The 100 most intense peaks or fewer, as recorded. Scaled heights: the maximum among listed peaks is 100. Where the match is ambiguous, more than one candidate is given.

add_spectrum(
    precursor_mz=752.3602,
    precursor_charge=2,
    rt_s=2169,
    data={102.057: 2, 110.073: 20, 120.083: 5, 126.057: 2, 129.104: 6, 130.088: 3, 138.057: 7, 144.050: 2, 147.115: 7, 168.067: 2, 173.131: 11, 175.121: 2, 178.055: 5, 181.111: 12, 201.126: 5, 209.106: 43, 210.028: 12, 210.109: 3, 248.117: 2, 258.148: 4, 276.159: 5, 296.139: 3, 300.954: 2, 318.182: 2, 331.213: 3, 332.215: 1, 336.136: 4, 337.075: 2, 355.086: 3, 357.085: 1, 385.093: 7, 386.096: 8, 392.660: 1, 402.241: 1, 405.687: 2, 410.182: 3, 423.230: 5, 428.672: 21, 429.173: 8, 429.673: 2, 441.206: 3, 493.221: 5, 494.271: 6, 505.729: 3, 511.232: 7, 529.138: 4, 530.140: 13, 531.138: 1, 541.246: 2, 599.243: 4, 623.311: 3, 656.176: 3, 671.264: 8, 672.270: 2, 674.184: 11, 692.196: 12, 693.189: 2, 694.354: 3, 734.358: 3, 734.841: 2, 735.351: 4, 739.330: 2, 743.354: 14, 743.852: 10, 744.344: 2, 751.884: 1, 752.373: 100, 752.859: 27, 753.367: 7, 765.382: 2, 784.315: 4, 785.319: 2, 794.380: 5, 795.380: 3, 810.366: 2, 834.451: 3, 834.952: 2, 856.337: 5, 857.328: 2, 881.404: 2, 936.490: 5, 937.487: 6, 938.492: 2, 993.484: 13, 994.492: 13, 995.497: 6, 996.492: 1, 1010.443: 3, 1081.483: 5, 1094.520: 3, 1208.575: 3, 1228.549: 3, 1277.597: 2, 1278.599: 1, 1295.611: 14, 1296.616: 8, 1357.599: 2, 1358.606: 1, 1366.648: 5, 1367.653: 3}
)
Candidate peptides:
  HASNTPMAAEAFEK | 99%
Mods: none | Precursor mass error: +15.6 ppm | Share of listed intensity explained: 42% | Bond coverage: 12 of 13 | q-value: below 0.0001 | Order not shown by the fragments: P6-M7
Assigned peaks: immonium E (102.057), immonium H (110.073), immonium F (120.083), y1-H2O (129.104), y1-NH3 (130.088), y1 (147.115), a2 (181.111), b2 (209.106), b2 13C (210.109), y2-H2O (258.148), y2 (276.159), b3 (296.139), b8++ (405.687), b4 (410.182), y3 (423.230), b9++ (441.206), b5-H2O (493.221), y4 (494.271), b10++ (505.729), b5 (511.232), b11++ (541.246), y5 (623.311), y6 (694.354), b7 (739.330), precursor-H2O++ (743.354), precursor-H2O++ 13C (743.852), y7 (765.382), b8 (810.366), b9 (881.404), y9 (993.484), y9 13C (994.492), y9 13C2 (995.497), y9 13C3 (996.492), b10 (1010.443), b11 (1081.483), y11 (1208.575), b12 (1228.549), y12-H2O (1277.597), y12-H2O 13C (1278.599), y12 (1295.611), y12 13C (1296.616), b13 (1357.599), b13 13C (1358.606), y13 (1366.648), y13 13C (1367.653)

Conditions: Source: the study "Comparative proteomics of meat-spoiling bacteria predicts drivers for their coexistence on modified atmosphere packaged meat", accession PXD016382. Recorded for this sample: material: bacterial cells; medium: meat simulation medium; time: exponential growth phase. Digest: trypsin. Run on Q Exactive HF-X, fragmented with HCD.